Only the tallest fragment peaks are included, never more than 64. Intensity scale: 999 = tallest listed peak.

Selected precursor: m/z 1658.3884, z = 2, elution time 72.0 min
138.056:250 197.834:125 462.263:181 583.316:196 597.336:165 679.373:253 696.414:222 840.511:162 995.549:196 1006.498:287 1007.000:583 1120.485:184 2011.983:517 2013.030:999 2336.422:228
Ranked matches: {"LVNQQLLADPLVPPQLTIKDFYMTDSISR": "60%", "something unlisted": "40%"}
Measured neutral mass: 3314.762 Da
Annotation:
138.056 250 unknown
197.834 125 unknown
462.263 181 y4
583.316 196 b5
597.336 165 unknown
679.373 253 b6-NH3
696.414 222 b6
840.511 162 unknown
995.549 196 b9
1006.498 287 y17++
1007.000 583 y17++ isotope
1120.485 184 unknown
2011.983 517 y17
2013.030 999 unknown
2336.422 228 unknown

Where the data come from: Sample source (organism): Homo sapiens. The sample: run type: fraction series; material: kidney cortex biopsy, pooled; fraction: gel slice 10. Protein digestion was performed with trypsin. Acquisition was done on Q Exactive HF.